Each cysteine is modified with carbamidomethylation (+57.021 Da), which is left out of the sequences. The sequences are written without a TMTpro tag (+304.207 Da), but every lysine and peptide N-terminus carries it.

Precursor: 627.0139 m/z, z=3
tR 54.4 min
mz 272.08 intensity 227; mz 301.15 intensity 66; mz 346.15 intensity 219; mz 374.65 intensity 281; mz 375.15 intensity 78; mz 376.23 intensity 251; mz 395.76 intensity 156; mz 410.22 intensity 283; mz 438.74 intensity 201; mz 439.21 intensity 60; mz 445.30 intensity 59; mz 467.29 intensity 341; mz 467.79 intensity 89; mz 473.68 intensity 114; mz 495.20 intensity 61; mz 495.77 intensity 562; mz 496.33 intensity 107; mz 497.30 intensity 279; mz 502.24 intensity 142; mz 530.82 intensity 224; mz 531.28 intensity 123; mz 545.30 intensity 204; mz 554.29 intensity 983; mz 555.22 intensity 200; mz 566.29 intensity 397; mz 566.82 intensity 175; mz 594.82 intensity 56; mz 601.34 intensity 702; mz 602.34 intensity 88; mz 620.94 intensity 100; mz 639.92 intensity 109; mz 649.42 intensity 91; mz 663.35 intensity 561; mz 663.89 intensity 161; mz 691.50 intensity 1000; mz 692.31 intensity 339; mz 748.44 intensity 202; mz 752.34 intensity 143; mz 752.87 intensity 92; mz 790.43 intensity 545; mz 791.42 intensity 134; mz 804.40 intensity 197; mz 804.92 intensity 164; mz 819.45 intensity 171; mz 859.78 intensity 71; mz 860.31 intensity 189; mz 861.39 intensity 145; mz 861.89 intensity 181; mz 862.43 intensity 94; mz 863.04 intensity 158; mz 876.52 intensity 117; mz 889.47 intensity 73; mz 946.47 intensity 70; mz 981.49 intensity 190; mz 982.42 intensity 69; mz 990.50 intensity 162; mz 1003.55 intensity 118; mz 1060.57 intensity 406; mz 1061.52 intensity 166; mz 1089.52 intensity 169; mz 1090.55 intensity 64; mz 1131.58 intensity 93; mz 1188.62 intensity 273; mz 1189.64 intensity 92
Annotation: y2 at 272.08; b3²⁺ at 301.15; y6²⁺ at 346.15; b1 at 376.23; y7²⁺ at 395.76; b7²⁺ at 467.29; y9²⁺ at 473.68; b8²⁺ at 495.77; y4 at 497.30; y10²⁺ or y15³⁺ at 502.24; y11²⁺ at 530.82; b9²⁺ at 545.30; y5 at 554.29; y5 isotope at 555.22; y12²⁺ at 566.29; b10²⁺ at 594.82; b3 at 601.34; b3 isotope at 602.34; y13²⁺ at 639.92; b11²⁺ at 663.35; y6 at 691.50; y6 isotope at 692.31; b4 at 748.44; y15²⁺ at 752.34; y7 at 790.43; y7 isotope at 791.42; b14²⁺ at 804.40; b5 at 819.45; b6 at 876.52; y8 at 889.47; y9 at 946.47; b8 at 990.50; y10 at 1003.55; y11 at 1060.57; y11 isotope at 1061.52; b9 at 1089.52; b9 isotope at 1090.55; y12 at 1131.58; b10 at 1188.62; b10 isotope at 1189.64
Likeliest peptide: APQFAGGGVVHGPQPR, very high
PTMs: only the fixed ones; Elemental formula: C78[13C]7H132N24[15N]2O22; Precursor error: +0.7 ppm; Intensity explained: 76%; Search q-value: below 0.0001; Taxon: Streptomyces formicae; Stretches of unproven order: P2-Q3, P13-Q14, P15-R16

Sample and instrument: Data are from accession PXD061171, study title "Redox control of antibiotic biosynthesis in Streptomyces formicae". Biological source: Streptomyces formicae. Sample conditions: material: whole-cell biomass; medium: SFM agar; time: 5 days growth. Digestion was done with trypsin. Instrument and fragmentation method: Orbitrap Eclipse, CID. MS2 resolution: low (0.5 m/z tolerance).